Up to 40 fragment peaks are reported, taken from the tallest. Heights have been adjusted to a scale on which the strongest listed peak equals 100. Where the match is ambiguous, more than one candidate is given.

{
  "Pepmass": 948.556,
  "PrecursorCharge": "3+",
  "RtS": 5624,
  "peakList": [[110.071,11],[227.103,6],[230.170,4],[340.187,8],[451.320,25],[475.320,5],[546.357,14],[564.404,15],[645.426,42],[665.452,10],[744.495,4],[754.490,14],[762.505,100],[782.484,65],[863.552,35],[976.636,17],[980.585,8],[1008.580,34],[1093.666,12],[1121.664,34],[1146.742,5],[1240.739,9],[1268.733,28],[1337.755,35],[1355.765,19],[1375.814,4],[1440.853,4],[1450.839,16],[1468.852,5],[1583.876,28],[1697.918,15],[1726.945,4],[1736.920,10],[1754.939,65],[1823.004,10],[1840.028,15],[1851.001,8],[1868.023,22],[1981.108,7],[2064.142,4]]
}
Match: [TMTpro]-GIAVHPELFSIDNGLLTPTLK[TMTpro] [99%]
Modified residues: a TMTpro tag on the N-terminus and a TMTpro tag on K21; Elemental formula: C119[13C]14H217N27[15N]4O36; Calculated mass: 2842.6454 Da; Intensity explained: 98%; Bond coverage: 18 of 20; Protein: Long-chain-fatty-acid--CoA ligase 1 (Acsl1, P18163); Location: 656-676; Organism: Rattus norvegicus; Order not shown by the fragments: G1-I2, P6-E7
Labelled peaks: 110.07 imm. H, 227.10 internal PE, 340.19 internal PEL, 451.32 y1, 475.32 b2, 546.36 b3, 564.40 y2, 645.43 b4, 665.45 y3, 744.50 y4-H2O, 754.49 a5, 762.51 y4, 782.48 b5, 863.55 y5, 976.64 y6, 980.59 a7, 1008.58 b7, 1093.67 a8, 1121.66 b8, 1146.74 y8, 1240.74 a9, 1268.73 b9, 1337.76 b10-H2O, 1355.77 b10, 1375.81 y10, 1440.85 a11, 1450.84 b11-H2O, 1468.85 b11, 1583.88 b12, 1697.92 b13, 1726.95 a14, 1736.92 b14-H2O, 1754.94 b14, 1840.03 a15, 1851.00 b15-NH3, 1868.02 b15, 1981.11 b16, 2064.14 b17-H2O

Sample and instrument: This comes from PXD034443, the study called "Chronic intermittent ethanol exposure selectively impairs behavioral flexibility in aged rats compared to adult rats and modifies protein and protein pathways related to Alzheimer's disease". Taxonomy: Rattus norvegicus. Sample details: material: hippocampus; time: young adult (8 weeks old at start); tmt mix: ethanol gavage and water gavage rats; fraction: 13. Digestion protease: trypsin. MS/MS acquired on Q Exactive HF.